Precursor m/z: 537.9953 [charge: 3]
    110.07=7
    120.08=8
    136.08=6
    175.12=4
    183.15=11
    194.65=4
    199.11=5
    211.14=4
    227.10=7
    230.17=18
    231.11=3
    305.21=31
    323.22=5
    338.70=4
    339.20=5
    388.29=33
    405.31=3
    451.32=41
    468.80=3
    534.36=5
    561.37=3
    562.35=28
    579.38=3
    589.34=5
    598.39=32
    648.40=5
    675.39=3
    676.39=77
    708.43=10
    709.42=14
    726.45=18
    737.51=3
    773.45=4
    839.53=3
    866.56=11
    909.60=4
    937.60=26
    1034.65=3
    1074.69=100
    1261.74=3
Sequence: K(tmtpro)ENPLQFK(tmtpro) - 0.95
Mods: a TMTpro tag on K1 and a TMTpro tag on K8; Theoretical neutral mass: 1610.9641 Da; Share of listed intensity explained: 54%; Bonds covered: 6 of 7; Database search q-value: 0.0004; Order not shown by the fragments: K1-E2
Fragment matches:
120.08,Imm-F
183.15,int. PL-CO
211.14,int. PL
305.21,tag ion
338.70,b3++
339.20,int. PLQ
405.31,a1
451.32,y1
468.80,y5++
534.36,a2
562.35,b2
598.39,y2
648.40,a3
676.39,b3
708.43,y3-H2O
709.42,y3-NH3
726.45,y3
773.45,b4
839.53,y4

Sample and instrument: The sample is from Mus musculus. Conditions of this sample: material: chondrocytes; extract: total protein (unenriched); fraction: 10. The sample was digested using trypsin. Measured on Orbitrap Fusion Lumos.